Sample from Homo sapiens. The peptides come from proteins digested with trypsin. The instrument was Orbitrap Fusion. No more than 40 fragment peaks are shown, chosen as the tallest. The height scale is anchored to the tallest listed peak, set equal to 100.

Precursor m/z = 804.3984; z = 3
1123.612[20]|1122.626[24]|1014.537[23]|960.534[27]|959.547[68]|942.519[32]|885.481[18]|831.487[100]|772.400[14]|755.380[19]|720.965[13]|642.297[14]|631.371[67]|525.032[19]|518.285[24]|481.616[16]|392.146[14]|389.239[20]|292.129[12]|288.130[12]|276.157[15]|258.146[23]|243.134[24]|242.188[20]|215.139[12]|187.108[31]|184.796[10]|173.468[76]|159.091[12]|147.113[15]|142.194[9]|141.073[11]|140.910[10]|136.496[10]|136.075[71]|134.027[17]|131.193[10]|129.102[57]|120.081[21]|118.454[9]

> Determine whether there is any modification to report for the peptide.
Yes, modified as follows: carboxymethylation on C10.

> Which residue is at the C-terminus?
The residue is lysine (K).

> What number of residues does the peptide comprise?
The peptide has 19 residues.

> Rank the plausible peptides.
LKWENTLENC[Carboxymethyl]YQSILELEK
Match probability: 0.99

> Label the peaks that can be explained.
147.113 -> y1; 276.157 -> y2; 389.239 -> y3; 518.285 -> y4; 631.371 -> y5; 831.487 -> y7; 959.547 -> y8; 242.188 -> b2; 772.400 -> b6; 885.481 -> b7; 1014.537 -> b8; 129.102 -> y1-H2O; 258.146 -> y2-H2O; 942.519 -> y8-NH3; 755.380 -> b6-NH3; 215.139 -> int(TL); 243.134 -> int(LE); 292.129 -> int(YQ); 136.075 -> imm. Y; 159.091 -> imm. W